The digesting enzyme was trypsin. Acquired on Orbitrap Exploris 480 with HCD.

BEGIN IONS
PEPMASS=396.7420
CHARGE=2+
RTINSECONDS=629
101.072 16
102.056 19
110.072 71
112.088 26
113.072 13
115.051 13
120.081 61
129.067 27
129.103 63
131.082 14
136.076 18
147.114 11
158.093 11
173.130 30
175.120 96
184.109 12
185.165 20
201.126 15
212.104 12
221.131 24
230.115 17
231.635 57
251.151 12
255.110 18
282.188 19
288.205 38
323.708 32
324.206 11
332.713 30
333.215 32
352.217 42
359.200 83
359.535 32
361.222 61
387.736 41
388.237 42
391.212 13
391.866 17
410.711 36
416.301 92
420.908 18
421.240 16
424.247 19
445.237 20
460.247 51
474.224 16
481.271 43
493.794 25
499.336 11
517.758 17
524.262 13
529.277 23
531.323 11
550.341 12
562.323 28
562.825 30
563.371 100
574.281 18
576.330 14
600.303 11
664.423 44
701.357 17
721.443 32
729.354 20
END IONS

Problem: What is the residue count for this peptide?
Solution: Residues: 7.

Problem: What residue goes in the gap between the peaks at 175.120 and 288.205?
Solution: A difference of 113.085 is observed; it matches leucine or isoleucine (L/I), residue mass 113.084.

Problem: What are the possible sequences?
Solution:
1. AGTFKLR | 99%

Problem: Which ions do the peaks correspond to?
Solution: a(2) 101.072; imm R-17 112.088; imm F 120.081; b(2) 129.067; y(1)-17 158.093; y(1) 175.120; b(3)-18 212.104; b(3) 230.115; y(4)^2 282.188; y(2) 288.205; y(5)-18^2 323.708; y(5)^2 332.713; y(6)-18^2 352.217; y(6)^2 361.222; p-18^2 387.736; y(3) 416.301; y(4) 563.371; y(5) 664.423; y(6) 721.443